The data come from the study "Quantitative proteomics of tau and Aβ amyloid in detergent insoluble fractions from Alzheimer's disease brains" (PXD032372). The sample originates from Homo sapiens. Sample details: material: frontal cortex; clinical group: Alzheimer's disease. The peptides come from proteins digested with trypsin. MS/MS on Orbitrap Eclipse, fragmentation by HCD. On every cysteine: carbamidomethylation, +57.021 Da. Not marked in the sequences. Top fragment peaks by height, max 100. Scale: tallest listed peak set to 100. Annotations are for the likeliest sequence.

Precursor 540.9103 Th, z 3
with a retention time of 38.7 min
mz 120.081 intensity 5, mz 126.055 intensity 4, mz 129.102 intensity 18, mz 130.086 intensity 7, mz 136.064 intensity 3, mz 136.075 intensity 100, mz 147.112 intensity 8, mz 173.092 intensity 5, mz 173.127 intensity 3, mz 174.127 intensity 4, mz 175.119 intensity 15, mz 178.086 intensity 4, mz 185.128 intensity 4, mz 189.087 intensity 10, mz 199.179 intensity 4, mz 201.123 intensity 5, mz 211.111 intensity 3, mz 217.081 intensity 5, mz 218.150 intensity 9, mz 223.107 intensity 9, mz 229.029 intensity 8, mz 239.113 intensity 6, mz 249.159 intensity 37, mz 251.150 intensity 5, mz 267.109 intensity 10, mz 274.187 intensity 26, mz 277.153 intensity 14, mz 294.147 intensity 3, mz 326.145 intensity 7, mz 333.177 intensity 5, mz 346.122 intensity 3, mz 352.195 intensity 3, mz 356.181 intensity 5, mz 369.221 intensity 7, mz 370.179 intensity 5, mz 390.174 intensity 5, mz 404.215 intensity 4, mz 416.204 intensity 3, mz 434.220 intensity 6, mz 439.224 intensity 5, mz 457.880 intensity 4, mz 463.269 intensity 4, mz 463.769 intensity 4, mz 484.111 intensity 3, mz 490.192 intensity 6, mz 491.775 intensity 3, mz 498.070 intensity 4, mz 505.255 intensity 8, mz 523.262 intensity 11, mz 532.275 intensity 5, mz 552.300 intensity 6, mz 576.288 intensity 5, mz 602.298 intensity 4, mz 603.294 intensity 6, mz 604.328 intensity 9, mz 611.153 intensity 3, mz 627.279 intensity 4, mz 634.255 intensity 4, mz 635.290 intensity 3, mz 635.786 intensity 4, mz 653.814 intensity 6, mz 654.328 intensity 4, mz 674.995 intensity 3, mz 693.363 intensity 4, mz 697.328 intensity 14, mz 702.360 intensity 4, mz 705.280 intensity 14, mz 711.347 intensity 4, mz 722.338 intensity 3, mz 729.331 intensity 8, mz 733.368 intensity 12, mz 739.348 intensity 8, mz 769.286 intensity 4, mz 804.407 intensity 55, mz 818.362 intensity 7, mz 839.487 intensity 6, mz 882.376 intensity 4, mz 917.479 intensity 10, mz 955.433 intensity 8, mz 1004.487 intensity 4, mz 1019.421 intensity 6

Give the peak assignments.
147.112 = y1 +K, 294.147 = y2 +M[Oxidation], 769.286 = y6, 882.376 = y7 +L, 1019.421 = y8 +H, 635.290 = y10(2+) +HL, 729.331 = y12(2+) +ST, 602.298 = b5, 739.348 = b6 +H, 370.179 = b6(2+), 129.102 = y1-H2O, 130.086 = y1-NH3, 634.255 = y5-CH4SO, 955.433 = y8-CH4SO, 603.294 = y10-CH4SO(2+), 697.328 = y12-CH4SO(2+), 223.107 = a2, 326.145 = int(STH), 352.195 = int(THL), 136.075 = Imm-Y, 635.786 = y10(2+) iso1

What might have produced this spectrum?
YSTHLHLAEDCM[Oxidation]K
Confidence: 0.99
Also possible: none
Likely also present: YLAEVATGEK, charge 2, m/z 540.78; its peaks: 277.153 = b2, 333.177 = y3, 604.328 = y6, 733.368 = y7, 804.407 = y8